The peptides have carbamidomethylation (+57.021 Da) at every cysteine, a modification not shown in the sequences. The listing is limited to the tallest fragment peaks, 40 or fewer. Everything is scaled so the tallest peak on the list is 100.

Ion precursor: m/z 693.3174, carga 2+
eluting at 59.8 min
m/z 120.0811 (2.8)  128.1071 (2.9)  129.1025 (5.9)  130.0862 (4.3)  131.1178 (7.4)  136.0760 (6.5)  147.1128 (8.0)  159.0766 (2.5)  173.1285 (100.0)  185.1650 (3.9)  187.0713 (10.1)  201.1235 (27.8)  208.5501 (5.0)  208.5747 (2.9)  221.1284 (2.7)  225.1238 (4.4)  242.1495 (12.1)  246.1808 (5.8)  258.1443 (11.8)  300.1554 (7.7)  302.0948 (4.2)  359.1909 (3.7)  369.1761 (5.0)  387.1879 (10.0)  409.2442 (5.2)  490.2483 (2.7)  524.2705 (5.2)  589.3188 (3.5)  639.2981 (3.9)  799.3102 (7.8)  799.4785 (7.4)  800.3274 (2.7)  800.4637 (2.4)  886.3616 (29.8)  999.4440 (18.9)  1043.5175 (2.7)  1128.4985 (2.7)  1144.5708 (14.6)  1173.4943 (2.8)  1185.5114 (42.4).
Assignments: y1+ +K 147.1128 | y2+ +V 246.1808 | y3+ +Y 409.2442 | y4+ +D 524.2705 | y5+ +D 639.2981 | y7+ +SC 886.3616 | y8+ +L 999.4440 | y10+ +GE 1185.5114 | b2+ +SI 201.1235 | b3+ +G 258.1443 | b4+ +E 387.1879 | y1-H2O+ 129.1025 | y1-NH3+ 130.0862 | b4-H2O+ 369.1761 | a2+ 173.1285 | a4+ 359.1909 | int. GE-CO 159.0766 | int. GE 187.0713 | int. IGE 300.1554 | Imm-Y 136.0760
Sequence: SIGELSCDDYVK
Assignment confidence: confident
Modified residues: only the fixed ones | Formula: C58H92N14O23S | Monoisotopic mass: 1384.6180 Da | Matched intensity: 76% | Source protein: Probable acyl-activating enzyme 18, peroxisomal (AAE18, Q84P17) | Residues: 4-15 | Organism: Arabidopsis thaliana | Order taken from the database: S1-I2, S6-C7

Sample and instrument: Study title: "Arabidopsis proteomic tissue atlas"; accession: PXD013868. Species of origin: Arabidopsis thaliana. Atlas of the proteome and phosphoproteome of 30 tissues of Arabidopsis thaliana Col-0, with protein complex profiling by size-exclusion chromatography in leaf, flower and root, and a seed protein chase experiment with cycloheximide or MG132 over 8 to 24 h. Each sample was deeply fractionated offline, so runs are fractions of samples. Proteolytic enzyme: trypsin. The measurements used Q Exactive HF as the mass spectrometer and HCD for fragmentation.